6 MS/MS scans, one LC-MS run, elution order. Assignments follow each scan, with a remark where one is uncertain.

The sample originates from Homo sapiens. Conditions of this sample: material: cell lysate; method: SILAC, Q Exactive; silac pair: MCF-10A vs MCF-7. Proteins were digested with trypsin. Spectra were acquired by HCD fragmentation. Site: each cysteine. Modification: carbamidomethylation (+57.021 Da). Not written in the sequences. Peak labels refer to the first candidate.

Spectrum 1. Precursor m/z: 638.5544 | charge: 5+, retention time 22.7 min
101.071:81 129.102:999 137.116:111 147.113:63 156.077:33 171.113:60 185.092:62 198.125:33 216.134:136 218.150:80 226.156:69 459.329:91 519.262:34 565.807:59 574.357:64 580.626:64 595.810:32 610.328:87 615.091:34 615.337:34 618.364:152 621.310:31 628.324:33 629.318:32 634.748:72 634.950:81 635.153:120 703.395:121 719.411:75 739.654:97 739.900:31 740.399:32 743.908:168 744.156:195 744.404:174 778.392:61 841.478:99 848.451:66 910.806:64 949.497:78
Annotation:
147.113: y1 +K
218.150: y2 +A
459.329: y4 +IK
574.357: y5 +D
703.395: y6 +E
565.807: y11 2+
841.478: y16 2+
216.134: b2 +SK
129.102: y1-H2O
198.125: b2-H2O
634.748: parent-H2O 5+
634.950: parent-NH3 5+
101.071: imm(Q)
635.153: parent-NH3 5+ iso1
Hits:
1. SKGQESFKKQEKTPKTPKGPSSVEDIKAK selected as M+1 (very likely, 90%)

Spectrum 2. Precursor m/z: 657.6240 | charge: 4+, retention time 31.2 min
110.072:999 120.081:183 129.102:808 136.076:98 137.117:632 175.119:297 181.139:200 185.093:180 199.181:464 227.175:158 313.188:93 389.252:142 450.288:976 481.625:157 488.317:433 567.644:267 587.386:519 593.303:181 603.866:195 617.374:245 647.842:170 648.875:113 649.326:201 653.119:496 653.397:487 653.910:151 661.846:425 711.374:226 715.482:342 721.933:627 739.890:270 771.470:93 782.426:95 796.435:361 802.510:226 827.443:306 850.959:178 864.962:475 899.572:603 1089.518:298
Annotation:
175.119: y1 +R
389.252: y3 +IT
488.317: y4 +V
587.386: y5 +V
715.482: y6 +K
802.510: y7 +S
899.572: y8 +P
450.288: y8 2+
603.866: y11 2+ +GIH
653.397: y12 2+ +V
721.933: y13 2+ +H
481.625: y13 3+
771.470: y14 2+ +V
827.443: b7
661.846: b12 2+
711.374: b13 2+ +V
739.890: b14 2+ +G
796.435: b15 2+ +I
864.962: b16 2+ +H
653.119: parent-H2O 4+
185.093: internal PS
313.188: internal PSK
110.072: imm(H)
Hits:
1. VQREKAN(+0.98)GTTVHVGIHPSKVVITR (very likely, 90%)
2. VQ(+0.98)REKANGTTVHVGIHPSKVVITR (long shot, 5%)
The doubt is over which residue is modified.

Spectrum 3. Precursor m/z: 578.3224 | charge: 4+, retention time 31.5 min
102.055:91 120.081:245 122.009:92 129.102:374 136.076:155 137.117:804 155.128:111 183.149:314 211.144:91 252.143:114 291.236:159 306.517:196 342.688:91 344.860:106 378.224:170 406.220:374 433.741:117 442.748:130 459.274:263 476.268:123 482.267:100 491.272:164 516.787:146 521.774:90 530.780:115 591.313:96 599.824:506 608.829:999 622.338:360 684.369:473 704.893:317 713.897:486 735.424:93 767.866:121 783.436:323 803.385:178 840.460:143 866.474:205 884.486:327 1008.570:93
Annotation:
459.274: y8 2+
306.517: y8 3+
516.787: y9 2+ +D
344.860: y9 3+
608.829: y11 2+ +PS
406.220: y11 3+
713.897: y13 2+ +PI
476.268: y13 3+
684.369: b6
342.688: b6 2+
783.436: b7 +V
884.486: b8 +T
442.748: b8 2+
491.272: b9 2+ +P
599.824: y11-H2O 2+
704.893: y13-H2O 2+
866.474: b8-H2O
433.741: b8-H2O 2+
482.267: b9-H2O 2+
183.149: internal PI-CO
211.144: internal PI
102.055: imm(E)
Hits:
1. IGRIEDVTPIPSDSTRRKGGR (very likely, 90%)

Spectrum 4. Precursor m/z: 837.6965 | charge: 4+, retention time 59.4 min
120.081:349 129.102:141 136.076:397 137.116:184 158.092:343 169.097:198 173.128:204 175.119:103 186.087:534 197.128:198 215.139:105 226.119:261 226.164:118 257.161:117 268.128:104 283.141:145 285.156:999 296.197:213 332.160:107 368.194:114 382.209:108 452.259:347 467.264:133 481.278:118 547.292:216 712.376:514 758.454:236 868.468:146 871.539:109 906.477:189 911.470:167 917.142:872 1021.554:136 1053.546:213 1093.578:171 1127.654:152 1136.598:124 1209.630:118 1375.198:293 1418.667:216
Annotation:
175.119: y1 +R
758.454: y7
871.539: y8 +I
1127.654: y11 +AGQ
1021.554: y19 2+
1209.630: y22 2+ +FND
1375.198: y25 2+ +PAY
917.142: y25 3+
186.087: b2 +NA
285.156: b3 +V
268.128: b3-NH3
481.278: b5-H2O
158.092: a2
257.161: a3
169.097: internal PA
197.128: internal VP
215.139: internal IT
332.160: internal PAY
120.081: imm(F)
136.076: imm(Y)
Hits:
1. NAVITVPAYFNDSQRQATKDAGQISGLNVLR selected as M+1 (very likely, 90%)

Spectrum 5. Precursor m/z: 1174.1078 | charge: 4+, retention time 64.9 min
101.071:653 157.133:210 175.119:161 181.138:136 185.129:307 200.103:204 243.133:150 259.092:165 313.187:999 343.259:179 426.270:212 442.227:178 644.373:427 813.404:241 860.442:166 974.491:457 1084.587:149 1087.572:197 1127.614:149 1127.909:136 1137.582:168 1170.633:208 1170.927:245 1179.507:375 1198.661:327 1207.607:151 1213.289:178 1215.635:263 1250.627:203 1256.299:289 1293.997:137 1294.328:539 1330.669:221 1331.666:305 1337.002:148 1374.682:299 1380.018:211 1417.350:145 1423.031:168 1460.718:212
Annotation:
175.119: y1 +R
644.373: y5
860.442: y7 +TD
974.491: y8 +N
1087.572: y9 +I
1215.635: y10 +Q
1330.669: y11 +D
1084.587: y28 3+
1213.289: y31 3+ +EEQ
1256.299: y32 3+ +E
1293.997: y33 3+ +L
1337.002: y34 3+ +E
1380.018: y35 3+ +E
1423.031: y36 3+ +E
1460.718: y37 3+ +L
185.129: b2 +IA
313.187: b3 +Q
426.270: b4 +L
813.404: b7 +EEE
157.133: a2
200.103: internal AQ
243.133: internal LE
259.092: internal EE
442.227: internal AQLE
101.071: imm(Q)
1294.328: y33 3+ iso1
1331.666: y11 iso1
Hits:
1. IAQLEEELEEEQGNTELINDRLKKANLQIDQINTDLNLER selected as M+1 (likely, 70%)
2. IAQLEEELEEEQGNTELINDRLKKAN(+0.98)LQIDQINTDLNLER (long shot, 5%)

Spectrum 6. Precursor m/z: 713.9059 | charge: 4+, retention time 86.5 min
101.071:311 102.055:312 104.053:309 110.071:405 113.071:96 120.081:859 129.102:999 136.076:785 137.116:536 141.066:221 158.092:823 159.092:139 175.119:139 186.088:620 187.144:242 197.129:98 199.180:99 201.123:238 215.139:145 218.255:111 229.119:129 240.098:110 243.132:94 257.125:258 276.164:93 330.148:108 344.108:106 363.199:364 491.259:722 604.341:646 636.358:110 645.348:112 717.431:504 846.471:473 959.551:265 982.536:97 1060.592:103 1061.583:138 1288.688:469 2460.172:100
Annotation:
175.119: y1 +R
276.164: y2 +T
363.199: y3 +S
491.259: y4 +Q
604.341: y5 +L
717.431: y6 +L
846.471: y7 +E
959.551: y8 +L
1060.592: y9 +T
1288.688: y11 +PM
186.088: b2 +NA
257.125: b3 +A
240.098: b3-NH3
158.092: a2
187.144: internal TL-CO
197.129: internal TL-H2O
201.123: internal LD-CO
215.139: internal TL
229.119: internal LD
243.132: internal EL
330.148: internal PMT
101.071: imm(Q)
102.055: imm(E)
104.053: imm(M)
Hits:
1. NAAGALDLLKELKNIPMTLELLQSTR (very likely, 90%)